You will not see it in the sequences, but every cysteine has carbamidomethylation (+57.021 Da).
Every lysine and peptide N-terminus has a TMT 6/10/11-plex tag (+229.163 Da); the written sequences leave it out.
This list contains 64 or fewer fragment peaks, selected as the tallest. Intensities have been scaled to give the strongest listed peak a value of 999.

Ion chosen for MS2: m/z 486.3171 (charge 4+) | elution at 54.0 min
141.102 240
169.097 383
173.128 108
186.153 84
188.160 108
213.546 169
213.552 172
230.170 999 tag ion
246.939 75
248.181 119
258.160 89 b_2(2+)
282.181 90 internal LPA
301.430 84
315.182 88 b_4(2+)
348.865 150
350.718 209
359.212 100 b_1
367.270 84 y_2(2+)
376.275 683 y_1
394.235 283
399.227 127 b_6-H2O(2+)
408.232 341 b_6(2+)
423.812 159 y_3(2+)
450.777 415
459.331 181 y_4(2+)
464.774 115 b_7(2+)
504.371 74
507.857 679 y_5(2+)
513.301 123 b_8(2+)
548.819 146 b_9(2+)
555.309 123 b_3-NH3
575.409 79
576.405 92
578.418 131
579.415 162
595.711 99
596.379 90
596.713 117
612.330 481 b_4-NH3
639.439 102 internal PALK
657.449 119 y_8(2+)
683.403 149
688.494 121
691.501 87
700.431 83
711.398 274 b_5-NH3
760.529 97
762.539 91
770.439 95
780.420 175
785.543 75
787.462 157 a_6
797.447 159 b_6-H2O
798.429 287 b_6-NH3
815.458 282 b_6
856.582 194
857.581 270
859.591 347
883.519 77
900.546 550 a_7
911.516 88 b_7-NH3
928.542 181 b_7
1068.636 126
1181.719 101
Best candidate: ERGGVSLPALKK - confident, 99%
Mods: only the fixed ones
Formula: C79[13C]12H159N20[15N]3O22
Share of listed intensity explained: 55%
Bond coverage: 9 of 11
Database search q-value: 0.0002

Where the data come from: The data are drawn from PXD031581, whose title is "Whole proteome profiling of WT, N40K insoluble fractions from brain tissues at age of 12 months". The sample is from Mus musculus. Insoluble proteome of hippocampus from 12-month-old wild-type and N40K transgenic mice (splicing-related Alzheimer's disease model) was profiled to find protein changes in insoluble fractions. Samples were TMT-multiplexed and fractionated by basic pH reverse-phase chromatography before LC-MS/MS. Sample conditions: run type: fraction series; material: hippocampus; time: 12 months of age; extract: RIPA-insoluble fraction (8 M urea, 2% SDS); tmt mix: wild type and N40K transgenic; fraction: 25. The protein sample was treated with trypsin for digestion. The spectra come from Q Exactive HF, and fragmentation was by HCD.